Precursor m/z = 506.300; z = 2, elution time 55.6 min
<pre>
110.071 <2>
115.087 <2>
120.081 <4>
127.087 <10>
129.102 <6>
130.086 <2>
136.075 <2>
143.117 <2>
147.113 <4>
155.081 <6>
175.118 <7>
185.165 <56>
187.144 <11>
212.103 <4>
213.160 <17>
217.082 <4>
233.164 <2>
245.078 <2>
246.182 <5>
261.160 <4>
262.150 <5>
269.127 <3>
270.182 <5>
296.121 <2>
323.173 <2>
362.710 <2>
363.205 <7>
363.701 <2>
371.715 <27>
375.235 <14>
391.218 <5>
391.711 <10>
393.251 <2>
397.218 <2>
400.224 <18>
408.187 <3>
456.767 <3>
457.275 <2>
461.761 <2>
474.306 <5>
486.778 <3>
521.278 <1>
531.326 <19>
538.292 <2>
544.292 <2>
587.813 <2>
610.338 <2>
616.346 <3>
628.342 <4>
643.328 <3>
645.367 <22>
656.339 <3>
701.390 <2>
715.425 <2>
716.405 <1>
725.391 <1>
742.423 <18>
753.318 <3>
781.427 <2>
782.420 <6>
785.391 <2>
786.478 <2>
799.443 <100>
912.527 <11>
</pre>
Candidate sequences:
- VLGPNGVLSR, 0.99
Theoretical neutral mass: 1010.5873 Da
Share of listed intensity explained: 80%
Bonds covered: 9 of 9
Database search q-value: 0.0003
Protein: Vitellogenin domain-containing protein (RvY_01091-1, A0A1D1UL60)
Location: 807-816
Species: Ramazzottius varieornatus
Measured neutral mass: 1010.585 Da
Fragment assignments: 127.087 is internal GP-CO | 155.081 is internal GP | 175.118 is y1 | 185.165 is a2 | 212.103 is internal PN | 213.160 is b2 | 262.150 is y2 | 269.127 is internal GPN | 270.182 is b3 | 362.710 is y7-H2O^2+ | 363.205 is y7-NH3^2+ | 371.715 is y7^2+ | 375.235 is y3 | 391.218 is y8-H2O^2+ | 391.711 is y8-NH3^2+ | 400.224 is y8^2+ | 456.767 is y9^2+ | 457.275 is y4-NH3 | 474.306 is y4 | 521.278 is b6-NH3 | 531.326 is y5 | 538.292 is b6 | 628.342 is y6-NH3 | 645.367 is y6 | 725.391 is y7-NH3 | 742.423 is y7 | 781.427 is y8-H2O | 782.420 is y8-NH3 | 799.443 is y8 | 912.527 is y9

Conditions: Species in the dataset: Ramazzottius varieornatus and Hypsibius exemplaris. Sample details: material: storage cells; treatment: starved 48 h. Proteins were proteolysed with trypsin. Recorded with HCD fragmentation (instrument: Orbitrap Exploris 480).